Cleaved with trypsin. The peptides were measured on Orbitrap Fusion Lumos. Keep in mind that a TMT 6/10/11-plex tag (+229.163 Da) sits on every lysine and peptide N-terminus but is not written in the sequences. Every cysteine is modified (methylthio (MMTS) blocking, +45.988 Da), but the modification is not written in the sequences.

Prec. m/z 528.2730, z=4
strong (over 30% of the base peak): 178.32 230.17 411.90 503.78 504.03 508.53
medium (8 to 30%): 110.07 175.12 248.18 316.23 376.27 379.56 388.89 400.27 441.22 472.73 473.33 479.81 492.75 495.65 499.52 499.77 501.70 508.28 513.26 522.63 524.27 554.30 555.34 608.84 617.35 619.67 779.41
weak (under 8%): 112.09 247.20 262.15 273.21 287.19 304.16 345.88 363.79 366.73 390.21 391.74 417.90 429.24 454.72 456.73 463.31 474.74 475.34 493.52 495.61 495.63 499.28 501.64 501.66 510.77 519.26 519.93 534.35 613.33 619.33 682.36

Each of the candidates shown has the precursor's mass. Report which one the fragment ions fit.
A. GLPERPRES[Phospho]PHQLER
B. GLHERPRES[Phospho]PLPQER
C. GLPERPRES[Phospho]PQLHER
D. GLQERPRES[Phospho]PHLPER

Select C (GLPERPRES[Phospho]PQLHER). A count of matched b and y ions gives 10 for A, 4 for B, 12 for C and 4 for D.

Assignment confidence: very strong, 99%
Fragment assignments:
imm H 110.07
imm R-17 112.09
y1 175.12
intact tag 230.17
b1 287.19
y2 304.16
b7^3 345.88
b8^3 388.89
y6^2 390.21
b5^2 391.74
b2 400.27
y3 441.22
y14^4 456.73
parent-98^4 503.78
parent-98^4 iso1 504.03
y4 554.30
b9-98^2 617.35
y5 682.36
y6 779.41